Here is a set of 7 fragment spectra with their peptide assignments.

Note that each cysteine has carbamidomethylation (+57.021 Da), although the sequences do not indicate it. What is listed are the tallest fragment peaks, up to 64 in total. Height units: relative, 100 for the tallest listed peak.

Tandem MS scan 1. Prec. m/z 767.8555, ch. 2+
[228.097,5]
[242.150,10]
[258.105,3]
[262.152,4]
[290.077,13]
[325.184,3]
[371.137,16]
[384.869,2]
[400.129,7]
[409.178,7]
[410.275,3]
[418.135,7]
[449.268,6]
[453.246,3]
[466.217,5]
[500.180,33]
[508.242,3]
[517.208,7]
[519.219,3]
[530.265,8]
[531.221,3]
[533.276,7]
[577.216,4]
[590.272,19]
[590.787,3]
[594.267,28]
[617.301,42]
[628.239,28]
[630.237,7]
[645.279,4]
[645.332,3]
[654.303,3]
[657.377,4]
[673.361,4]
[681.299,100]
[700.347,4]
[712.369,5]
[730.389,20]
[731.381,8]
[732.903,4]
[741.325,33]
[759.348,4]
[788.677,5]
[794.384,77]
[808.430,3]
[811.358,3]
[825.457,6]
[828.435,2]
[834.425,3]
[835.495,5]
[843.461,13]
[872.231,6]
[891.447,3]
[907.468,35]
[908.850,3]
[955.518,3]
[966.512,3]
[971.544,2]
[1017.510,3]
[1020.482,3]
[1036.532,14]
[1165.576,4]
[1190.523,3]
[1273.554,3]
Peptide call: (-17.03)-QVCEQLISGQM(+15.99)SR
Confidence: confident
Precursor mass error: +3.2 ppm | Organism: Mus musculus
Peak labels: 242.150 = internal QL; 262.152 = y2; 371.137 = b3; 500.180 = b4; 517.208 = internal VCEQ; 530.265 = y5-CH4SO; 531.221 = internal CEQL; 594.267 = y5; 617.301 = y6-CH4SO; 628.239 = b5; 681.299 = y6; 730.389 = y7-CH4SO; 741.325 = b6; 759.348 = p-NH3++; 794.384 = y7; 907.468 = y8; 1017.510 = y9-H2O; 1273.554 = b11

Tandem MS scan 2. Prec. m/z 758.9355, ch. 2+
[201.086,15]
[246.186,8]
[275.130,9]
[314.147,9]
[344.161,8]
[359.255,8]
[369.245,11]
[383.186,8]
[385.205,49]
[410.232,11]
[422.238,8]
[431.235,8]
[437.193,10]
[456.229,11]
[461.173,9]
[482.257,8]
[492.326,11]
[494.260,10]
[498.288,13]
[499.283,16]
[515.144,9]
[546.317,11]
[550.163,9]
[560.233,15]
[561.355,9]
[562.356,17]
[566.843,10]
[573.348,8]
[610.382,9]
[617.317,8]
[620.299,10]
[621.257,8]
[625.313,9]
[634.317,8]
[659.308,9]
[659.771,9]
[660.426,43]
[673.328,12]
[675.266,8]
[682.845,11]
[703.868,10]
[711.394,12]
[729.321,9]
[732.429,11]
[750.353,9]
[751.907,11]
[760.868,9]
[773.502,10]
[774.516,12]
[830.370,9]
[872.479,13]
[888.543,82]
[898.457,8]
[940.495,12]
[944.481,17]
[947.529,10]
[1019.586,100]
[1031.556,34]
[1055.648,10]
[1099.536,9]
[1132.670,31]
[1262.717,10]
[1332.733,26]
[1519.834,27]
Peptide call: AIAEIMDIVTTLVK
Confidence: confident
Precursor mass error: -1.2 ppm | Organism: Mus musculus
Peak labels: 246.186 = y2; 385.205 = b4; 498.288 = b5; 561.355 = y5; 566.843 = y10++; 660.426 = y6; 773.502 = y7; 888.543 = y8; 1019.586 = y9; 1132.670 = y10; 1332.733 = y12

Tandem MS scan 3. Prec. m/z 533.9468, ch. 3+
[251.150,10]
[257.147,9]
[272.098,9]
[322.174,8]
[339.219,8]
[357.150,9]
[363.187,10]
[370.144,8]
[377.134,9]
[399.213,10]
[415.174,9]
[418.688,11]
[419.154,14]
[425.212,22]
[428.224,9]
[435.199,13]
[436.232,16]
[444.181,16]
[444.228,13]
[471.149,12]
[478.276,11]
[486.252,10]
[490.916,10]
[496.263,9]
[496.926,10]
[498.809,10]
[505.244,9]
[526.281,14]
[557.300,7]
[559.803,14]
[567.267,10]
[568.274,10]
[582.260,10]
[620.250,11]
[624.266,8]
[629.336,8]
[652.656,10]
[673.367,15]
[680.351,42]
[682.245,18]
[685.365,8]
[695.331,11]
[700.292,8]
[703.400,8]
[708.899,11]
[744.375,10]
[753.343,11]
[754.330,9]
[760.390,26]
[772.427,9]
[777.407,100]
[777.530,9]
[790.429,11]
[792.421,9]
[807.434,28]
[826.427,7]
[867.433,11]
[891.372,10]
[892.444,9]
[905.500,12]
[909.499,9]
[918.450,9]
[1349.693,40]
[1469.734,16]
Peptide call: LHSEVEKPLMNFR
Confidence: confident
Precursor mass error: -3.3 ppm | Organism: Mus musculus
Peak labels: 251.150 = b2; 436.232 = y3; 486.252 = internal EVEK; 567.267 = y4; 680.351 = y5; 695.331 = b6; 760.390 = y6-NH3; 777.407 = y6; 905.500 = y7; 1349.693 = y11; 1469.734 = y12-NH3

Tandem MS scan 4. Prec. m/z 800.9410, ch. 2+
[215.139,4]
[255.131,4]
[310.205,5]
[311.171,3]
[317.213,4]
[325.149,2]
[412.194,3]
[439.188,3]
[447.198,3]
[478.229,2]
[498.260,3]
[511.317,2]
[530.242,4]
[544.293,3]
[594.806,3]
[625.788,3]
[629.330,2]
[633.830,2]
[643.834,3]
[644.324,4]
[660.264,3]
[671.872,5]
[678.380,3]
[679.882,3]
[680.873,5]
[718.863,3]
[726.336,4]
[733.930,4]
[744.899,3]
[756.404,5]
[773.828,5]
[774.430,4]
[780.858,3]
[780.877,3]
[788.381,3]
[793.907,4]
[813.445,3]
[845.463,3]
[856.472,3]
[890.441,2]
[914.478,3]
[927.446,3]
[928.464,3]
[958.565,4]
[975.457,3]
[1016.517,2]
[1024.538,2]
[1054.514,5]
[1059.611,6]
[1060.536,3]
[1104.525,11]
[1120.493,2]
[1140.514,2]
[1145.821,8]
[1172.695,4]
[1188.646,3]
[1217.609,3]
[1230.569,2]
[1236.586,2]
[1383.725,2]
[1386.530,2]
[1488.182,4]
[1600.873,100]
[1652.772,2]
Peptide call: LEGELTLADKDVVAK
Confidence: fairly confident
Precursor mass error: -2.8 ppm | Organism: Mus musculus
Peak labels: 215.139 = a2; 317.213 = y3; 633.830 = b12-H2O++; 679.882 = y13++; 756.404 = b7; 774.430 = y7; 845.463 = y8; 958.565 = y9; 1059.611 = y10; 1172.695 = y11; 1383.725 = b13; 1600.873 = p

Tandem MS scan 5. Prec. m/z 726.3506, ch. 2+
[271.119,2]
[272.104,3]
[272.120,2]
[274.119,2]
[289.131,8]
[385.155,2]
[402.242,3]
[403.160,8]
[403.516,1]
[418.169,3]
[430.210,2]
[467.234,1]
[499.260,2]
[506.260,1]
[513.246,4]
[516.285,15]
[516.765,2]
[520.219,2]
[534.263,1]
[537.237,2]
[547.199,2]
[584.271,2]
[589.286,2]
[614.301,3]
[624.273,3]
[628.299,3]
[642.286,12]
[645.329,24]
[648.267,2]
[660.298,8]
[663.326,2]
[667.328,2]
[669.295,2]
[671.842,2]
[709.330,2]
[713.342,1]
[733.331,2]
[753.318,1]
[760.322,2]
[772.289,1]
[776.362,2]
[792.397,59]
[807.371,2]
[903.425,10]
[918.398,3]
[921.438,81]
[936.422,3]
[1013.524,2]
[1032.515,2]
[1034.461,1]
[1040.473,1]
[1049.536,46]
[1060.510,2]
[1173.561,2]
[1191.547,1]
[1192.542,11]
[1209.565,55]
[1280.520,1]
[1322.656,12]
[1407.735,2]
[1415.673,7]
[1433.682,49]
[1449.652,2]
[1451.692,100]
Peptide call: ELCKEFENQVR
Confidence: confident
Precursor mass error: -0.6 ppm | Organism: Mus musculus
Peak labels: 274.119 = internal LC; 289.131 = internal CK; 385.155 = b3-H2O; 402.242 = y3; 403.160 = b3; 499.260 = y4-NH3; 513.246 = b4-H2O; 516.285 = y4; 516.765 = y8-NH3++; 628.299 = y5-NH3; 642.286 = b5-H2O; 645.329 = y5; 660.298 = b5; 792.397 = y6; 807.371 = b6; 903.425 = y7-H2O; 918.398 = b7-H2O; 921.438 = y7; 936.422 = b7; 1032.515 = y8-NH3; 1049.536 = y8; 1191.547 = y9-H2O; 1192.542 = y9-NH3; 1209.565 = y9; 1322.656 = y10; 1451.692 = p

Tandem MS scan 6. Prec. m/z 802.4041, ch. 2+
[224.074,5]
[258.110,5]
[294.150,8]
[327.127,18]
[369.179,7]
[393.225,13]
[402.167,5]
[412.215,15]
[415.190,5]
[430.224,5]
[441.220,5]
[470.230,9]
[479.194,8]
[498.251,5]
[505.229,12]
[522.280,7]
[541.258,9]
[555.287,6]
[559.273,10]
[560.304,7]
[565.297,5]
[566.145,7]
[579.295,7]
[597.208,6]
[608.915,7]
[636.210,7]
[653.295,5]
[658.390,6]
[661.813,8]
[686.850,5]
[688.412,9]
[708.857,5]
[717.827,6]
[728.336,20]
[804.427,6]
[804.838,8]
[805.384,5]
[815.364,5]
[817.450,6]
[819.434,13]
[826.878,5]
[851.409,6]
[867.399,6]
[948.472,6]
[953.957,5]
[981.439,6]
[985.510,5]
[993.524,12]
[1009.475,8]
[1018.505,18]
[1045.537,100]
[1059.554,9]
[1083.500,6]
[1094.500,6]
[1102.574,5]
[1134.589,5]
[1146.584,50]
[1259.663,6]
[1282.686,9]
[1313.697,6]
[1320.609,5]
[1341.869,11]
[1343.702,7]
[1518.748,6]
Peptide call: AEGSITPMETEGLLR
Confidence: confident
Precursor mass error: +0.8 ppm | Organism: Mus musculus
Peak labels: 258.110 = b3; 327.127 = b4-H2O; 541.258 = b6-H2O; 559.273 = b6; 688.412 = y6; 817.450 = y7; 948.472 = y8; 1045.537 = y9; 1146.584 = y10; 1259.663 = y11

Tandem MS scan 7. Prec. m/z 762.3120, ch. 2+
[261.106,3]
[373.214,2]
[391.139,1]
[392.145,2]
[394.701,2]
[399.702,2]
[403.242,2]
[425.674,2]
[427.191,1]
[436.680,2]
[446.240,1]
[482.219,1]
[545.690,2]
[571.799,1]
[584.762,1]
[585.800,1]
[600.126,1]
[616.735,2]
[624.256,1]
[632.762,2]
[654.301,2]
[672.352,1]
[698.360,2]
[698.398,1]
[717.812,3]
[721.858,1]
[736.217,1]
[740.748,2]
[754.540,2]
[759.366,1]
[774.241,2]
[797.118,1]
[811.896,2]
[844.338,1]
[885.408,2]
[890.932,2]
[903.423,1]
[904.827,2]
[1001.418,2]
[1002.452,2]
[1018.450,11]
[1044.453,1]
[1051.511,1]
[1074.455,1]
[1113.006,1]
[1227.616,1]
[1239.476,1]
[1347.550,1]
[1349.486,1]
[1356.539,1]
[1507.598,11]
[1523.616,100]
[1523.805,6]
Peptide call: CVMDDDNEVRDR
Confidence: fairly confident
Precursor mass error: -3.0 ppm | Organism: Mus musculus
Peak labels: 391.139 = b3; 394.701 = y6++; 446.240 = y3; 624.256 = y10-NH3++; 632.762 = y10++; 736.217 = b6; 885.408 = y7-H2O; 903.423 = y7; 1001.418 = y8-NH3; 1018.450 = y8; 1349.486 = b11; 1523.616 = p

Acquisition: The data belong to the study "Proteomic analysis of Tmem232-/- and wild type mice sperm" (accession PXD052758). The sample was taken from Mus musculus. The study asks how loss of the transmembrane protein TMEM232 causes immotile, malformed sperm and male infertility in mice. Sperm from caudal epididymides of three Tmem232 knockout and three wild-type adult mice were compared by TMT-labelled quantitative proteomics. The digest was prepared with trypsin. Instrument of acquisition: timsTOF Pro. Multiply charged fragments may be listed at their singly charged m/z, since the data were charge-deconvoluted.